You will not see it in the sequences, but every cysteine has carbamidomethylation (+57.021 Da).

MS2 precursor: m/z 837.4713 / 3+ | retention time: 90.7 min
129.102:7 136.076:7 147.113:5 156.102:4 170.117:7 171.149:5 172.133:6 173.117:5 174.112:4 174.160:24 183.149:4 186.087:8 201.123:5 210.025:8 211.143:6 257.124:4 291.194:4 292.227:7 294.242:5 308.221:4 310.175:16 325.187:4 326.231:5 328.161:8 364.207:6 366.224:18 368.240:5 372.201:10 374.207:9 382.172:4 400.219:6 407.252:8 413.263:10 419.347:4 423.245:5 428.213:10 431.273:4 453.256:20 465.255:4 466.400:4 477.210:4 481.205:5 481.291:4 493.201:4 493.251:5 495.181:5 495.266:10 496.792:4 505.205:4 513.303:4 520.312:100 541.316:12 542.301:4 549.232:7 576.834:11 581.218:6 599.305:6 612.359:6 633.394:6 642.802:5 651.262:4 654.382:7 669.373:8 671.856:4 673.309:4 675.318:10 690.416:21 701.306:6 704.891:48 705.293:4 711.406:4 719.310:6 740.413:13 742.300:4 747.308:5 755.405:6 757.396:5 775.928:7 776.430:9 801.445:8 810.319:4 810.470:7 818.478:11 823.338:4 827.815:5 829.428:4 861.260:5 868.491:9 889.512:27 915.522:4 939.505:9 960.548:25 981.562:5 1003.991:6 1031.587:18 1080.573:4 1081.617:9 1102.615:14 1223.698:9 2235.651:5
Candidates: {"LGAN(deam)AILGVSLAAANAAAAAQGIPLYK": "fairly high"}
Error: +0.7 ppm
Share of listed intensity explained: 39%
Bond coverage: 16 of 26
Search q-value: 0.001
Source protein: Enolase 1 (ENO1, P30575)
Position in protein: 107-133
Taxon: Candida albicans
Observed mass: 2509.392 Da
Peak identities: {"y1-H2O": 129.10, "imm Y": 136.08, "y1": 147.11, "internal-AAN": 257.12, "y2": 310.18, "internal-AAAN": 328.16, "internal-PLY": 374.21, "a5": 400.22, "b5": 428.21, "y4": 520.31, "y5": 633.39, "b7": 654.38, "y6": 690.42, "b8": 711.41, "y7-NH3": 801.45, "b9": 810.47, "y7": 818.48, "y8": 889.51, "y9": 960.55, "y10": 1031.59, "b12": 1081.62, "y11": 1102.62, "b14": 1223.70}

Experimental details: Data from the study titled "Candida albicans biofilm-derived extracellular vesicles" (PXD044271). Organism: Candida albicans. Conditions of this sample: strain: SC5314; material: biofilm-derived extracellular vesicles; medium: RPMI 1640 with HEPES; time: 48 h biofilm growth. Digestion protease: trypsin. Instrument = Q Exactive HF.